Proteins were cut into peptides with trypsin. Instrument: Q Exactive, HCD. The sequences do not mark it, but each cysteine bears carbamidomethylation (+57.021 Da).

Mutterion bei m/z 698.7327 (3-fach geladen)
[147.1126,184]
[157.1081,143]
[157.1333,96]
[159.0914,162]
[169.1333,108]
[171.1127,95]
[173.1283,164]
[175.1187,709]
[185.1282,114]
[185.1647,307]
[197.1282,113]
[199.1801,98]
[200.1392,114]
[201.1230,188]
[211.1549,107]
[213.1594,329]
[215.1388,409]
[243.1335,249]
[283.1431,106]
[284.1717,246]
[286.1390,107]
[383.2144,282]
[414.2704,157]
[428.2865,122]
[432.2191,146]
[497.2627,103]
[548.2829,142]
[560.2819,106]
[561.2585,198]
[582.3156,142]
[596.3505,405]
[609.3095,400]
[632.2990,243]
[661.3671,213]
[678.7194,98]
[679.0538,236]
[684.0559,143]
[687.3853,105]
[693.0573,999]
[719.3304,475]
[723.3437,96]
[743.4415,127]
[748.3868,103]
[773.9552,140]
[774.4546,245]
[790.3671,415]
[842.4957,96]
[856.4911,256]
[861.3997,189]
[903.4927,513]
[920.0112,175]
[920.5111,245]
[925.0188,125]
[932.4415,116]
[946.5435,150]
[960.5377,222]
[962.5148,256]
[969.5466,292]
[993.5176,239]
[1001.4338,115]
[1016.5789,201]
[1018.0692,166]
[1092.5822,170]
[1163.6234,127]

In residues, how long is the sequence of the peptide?
17 residues in total.

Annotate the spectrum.
693.0573 = p-NH3^3, 175.1187 = y1, 903.4927 = b7, 215.1388 = int. TL, 596.3505 = y10^2, 609.3095 = y5, 213.1594 = int. LV, 185.1647 = int. LV-CO, 969.5466 = y16^2, 383.2144 = y3, 962.5148 = y8-NH3, 856.4911 = b14^2, 243.1335 = int. EL, 774.4546 = b6, 920.5111 = y15^2 13C, 960.5377 = b16^2, 661.3671 = b5, 1016.5789 = b8, 201.1230 = int. VT, 920.0112 = y15^2, 173.1283 = int. VT-CO, 157.1081 = y1-H2O, 548.2829 = b4, 773.9552 = y13^2, 743.4415 = b12^2, 925.0188 = b15^2, 197.1282 = int. TL-H2O, 748.3868 = y6-NH3

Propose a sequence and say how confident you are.
RVYELLELVTLRPEHAR
Estimated confidence: 99%

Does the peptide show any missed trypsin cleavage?
Cleavage did not occur after R1; the total is 1.

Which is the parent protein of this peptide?
Oligopeptide transport ATP-binding protein AppF (COPRO5265_0640, B5Y898, Coprothermobacter proteolyticus), residues 136 to 152.

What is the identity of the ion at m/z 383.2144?
m/z 383.2144 is labelled y3, which refers to the last 3 residues (HAR), charge 1+.